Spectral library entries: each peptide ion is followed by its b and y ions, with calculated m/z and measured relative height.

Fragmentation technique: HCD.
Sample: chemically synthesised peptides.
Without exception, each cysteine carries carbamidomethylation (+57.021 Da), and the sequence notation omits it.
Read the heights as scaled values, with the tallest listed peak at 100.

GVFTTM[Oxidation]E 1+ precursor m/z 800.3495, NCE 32
157.097(10) <b2+>,
295.096(100) <y2+>,
304.166(20) <b3+>,
396.144(62) <y3+>,
405.213(12) <b4+>,
497.191(16) <y4+>,
644.260(10) <y5+>

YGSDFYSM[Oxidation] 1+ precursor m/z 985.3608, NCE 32
166.053(50) <y1+>,
221.092(21) <b2+>,
253.085(100) <y2+>,
308.124(13) <b3+>,
416.149(45) <y3+>,
423.151(66) <b4+>,
563.217(9) <y4+>,
570.219(40) <b5+>,
733.283(12) <b6+>,
820.315(4) <b7+>

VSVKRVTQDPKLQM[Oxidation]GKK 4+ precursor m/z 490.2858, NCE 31
147.113(8) <y1+>,
187.108(7) <b2+>,
332.229(1) <y3+>,
360.707(2) <y6++>,
424.755(3) <y7++>,
449.777(4) <b8++>,
473.281(100) <y8++>,
479.265(2) <y4+>,
507.291(81) <b9++>,
558.322(4) <y14+++>,
591.345(8) <y15+++>,
604.677(3) <b16+++>,
607.323(2) <y5+>,
619.864(1) <b11++>,
620.356(22) <y16+++>,
720.407(6) <y6+>,
848.502(1) <y7+>,
1013.574(2) <b9+>

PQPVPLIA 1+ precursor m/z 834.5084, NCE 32
203.139(6) <y2+>,
226.119(100) <b2+>,
316.223(1) <y3+>,
323.171(20) <b3+>,
413.276(44) <y4+>,
422.240(41) <b4+>,
512.344(2) <y5+>,
519.293(2) <b5+>,
609.397(9) <y6+>,
632.377(4) <b6+>,
745.461(3) <b7+>

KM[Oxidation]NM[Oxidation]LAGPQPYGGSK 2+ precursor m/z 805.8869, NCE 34
147.113(10) <y1+>,
234.145(9) <y2+>,
276.138(8) <b2+>,
291.166(13) <y3+>,
348.188(37) <y4+>,
390.181(2) <b3+>,
502.239(2) <b9++>,
511.251(11) <y5+>,
608.304(100) <y6+>,
721.337(6) <b6+>,
778.359(5) <b7+>,
833.415(19) <y8+>,
890.437(63) <y9+>,
961.474(45) <y10+>,
1003.470(13) <b9+>,
1074.558(18) <y11+>,
1335.636(7) <y13+>

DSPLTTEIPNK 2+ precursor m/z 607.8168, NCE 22
203.066(3) <b2+>,
300.119(2) <b3+>,
358.208(20) <y3+>,
413.203(5) <b4+>,
471.293(5) <y4+>,
506.787(100) <y9++>,
514.251(4) <b5+>,
550.303(2) <y10++>,
600.335(4) <y5+>,
701.383(11) <y6+>,
744.341(2) <b7+>,
802.430(18) <y7+>,
857.425(6) <b8+>,
915.515(4) <y8+>,
1012.567(6) <y9+>

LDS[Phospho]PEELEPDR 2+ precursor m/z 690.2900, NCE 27
175.119(14) <y1+>,
229.118(20) <b2+>,
387.199(100) <y3+>,
396.117(40) <b3+>,
492.735(48) <y8++>,
516.241(52) <y4+>,
576.234(5) <y9++>,
622.212(11) <b5+>,
629.325(54) <y5+>,
633.748(5) <y10++>,
751.255(8) <b6+>,
758.368(58) <y6+>,
864.339(6) <b7+>,
887.411(23) <y7+>,
984.463(78) <y8+>,
993.381(10) <b8+>,
1151.462(10) <y9+>,
1266.489(9) <y10+>

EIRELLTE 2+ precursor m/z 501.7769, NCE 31
148.060(70) <y1+>,
249.108(84) <y2+>,
399.235(12) <b3+>,
528.278(22) <b4+>,
641.362(62) <b5+>,
754.446(100) <b6+>,
760.420(7) <y6+>,
855.493(25) <b7+>

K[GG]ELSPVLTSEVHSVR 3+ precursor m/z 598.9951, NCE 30
175.119(12) <y1+>,
249.643(15) <y4++>,
274.187(5) <y2+>,
299.177(12) <y5++>,
335.182(14) <b5++>,
361.219(30) <y3+>,
363.698(3) <y6++>,
372.188(20) <b2+>,
384.716(4) <b6++>,
407.214(21) <y7++>,
441.258(11) <b7++>,
457.738(32) <y8++>,
485.272(20) <b3+>,
491.782(12) <b8++>,
498.278(65) <y4+>,
514.280(25) <y9++>,
563.814(4) <y10++>,
572.304(40) <b4+>,
597.347(42) <y5+>,
612.341(77) <y11++>,
655.857(48) <y12++>,
669.357(11) <b5+>,
712.399(36) <y13++>,
717.883(5) <b12++>,
726.389(33) <y6+>,
761.399(3) <b13++>,
768.425(89) <b6+>,
776.920(5) <y14++>,
813.421(77) <y7+>,
881.509(24) <b7+>,
914.469(100) <y8+>,
1027.553(47) <y9+>,
1126.621(7) <y10+>,
1198.631(4) <b10+>,
1223.674(7) <y11+>